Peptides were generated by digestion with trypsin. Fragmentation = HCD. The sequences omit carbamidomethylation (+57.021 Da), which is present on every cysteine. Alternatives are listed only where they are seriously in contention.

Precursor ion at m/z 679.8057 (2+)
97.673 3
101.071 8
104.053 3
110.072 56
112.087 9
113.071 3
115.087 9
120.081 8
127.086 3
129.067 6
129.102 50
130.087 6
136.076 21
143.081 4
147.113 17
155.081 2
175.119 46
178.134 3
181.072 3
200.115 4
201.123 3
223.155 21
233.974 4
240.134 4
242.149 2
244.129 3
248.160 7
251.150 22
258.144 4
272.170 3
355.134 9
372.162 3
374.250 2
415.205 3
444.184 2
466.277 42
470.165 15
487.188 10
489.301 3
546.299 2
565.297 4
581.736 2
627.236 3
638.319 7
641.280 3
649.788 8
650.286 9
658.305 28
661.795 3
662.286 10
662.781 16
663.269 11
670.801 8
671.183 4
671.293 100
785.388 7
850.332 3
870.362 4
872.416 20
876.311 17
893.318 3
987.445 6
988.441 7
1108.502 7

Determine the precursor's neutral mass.
Subtract 1.00728 from the m/z and multiply the result by 2: 1357.597 Da.

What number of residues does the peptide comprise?
A total of 11 residues.

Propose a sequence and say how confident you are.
{"[Carbamyl]-RGDDSFGDKYR": "confident, 99%"}

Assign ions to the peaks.
112.087 imm(R-NH3), 120.081 imm(F), 136.076 imm(Y), 175.119 y_1, 200.115 b_1, 244.129 DK internal, 355.134 b_3-NH3, 372.162 b_3, 466.277 y_3, 470.165 b_4-NH3, 487.188 b_4, 638.319 y_5, 670.801 parent-H2O++, 671.293 parent-NH3++, 785.388 y_6, 872.416 y_7, 876.311 b_8-NH3, 987.445 y_8, 988.441 y_8 13C

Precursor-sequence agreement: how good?
The calculated m/z equals 679.8078; accordingly, the error equals -3.1 ppm.